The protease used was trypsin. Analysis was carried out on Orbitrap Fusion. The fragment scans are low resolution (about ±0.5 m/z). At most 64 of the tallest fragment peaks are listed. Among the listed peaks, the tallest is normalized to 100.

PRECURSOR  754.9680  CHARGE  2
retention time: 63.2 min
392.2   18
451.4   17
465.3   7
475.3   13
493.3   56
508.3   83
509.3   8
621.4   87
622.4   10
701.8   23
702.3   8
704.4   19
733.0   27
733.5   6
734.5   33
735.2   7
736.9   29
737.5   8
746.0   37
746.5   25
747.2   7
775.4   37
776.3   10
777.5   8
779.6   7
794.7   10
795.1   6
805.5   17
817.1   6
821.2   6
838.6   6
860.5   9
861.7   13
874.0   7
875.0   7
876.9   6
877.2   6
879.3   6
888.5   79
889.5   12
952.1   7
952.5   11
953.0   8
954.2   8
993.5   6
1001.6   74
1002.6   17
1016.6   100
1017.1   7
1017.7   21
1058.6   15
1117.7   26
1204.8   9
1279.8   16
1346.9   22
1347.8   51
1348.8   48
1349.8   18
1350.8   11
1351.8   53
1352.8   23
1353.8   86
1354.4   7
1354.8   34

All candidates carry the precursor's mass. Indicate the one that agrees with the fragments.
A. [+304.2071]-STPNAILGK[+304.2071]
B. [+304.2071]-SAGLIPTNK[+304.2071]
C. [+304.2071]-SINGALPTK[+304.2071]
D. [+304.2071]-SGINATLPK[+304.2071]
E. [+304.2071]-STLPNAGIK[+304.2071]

Option A: [+304.2071]-STPNAILGK[+304.2071]. For the b and y ions, the match counts are 14 for A, 6 for B, 6 for C, 5 for D and 10 for E.

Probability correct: 99%
Assigned peaks: 392.2 is b1 | 451.4 is y1 | 465.3 is a2 | 475.3 is b2-H2O | 493.3 is b2 | 508.3 is y2 | 509.3 is y2 13C | 621.4 is y3 | 622.4 is y3 13C | 704.4 is b4 | 734.5 is y4 | 746.0 is parent-H2O++ | 775.4 is b5 | 776.3 is b5 13C | 805.5 is y5 | 860.5 is a6 | 888.5 is b6 | 889.5 is b6 13C | 1001.6 is b7 | 1002.6 is b7 13C | 1016.6 is y7 | 1058.6 is b8 | 1117.7 is y8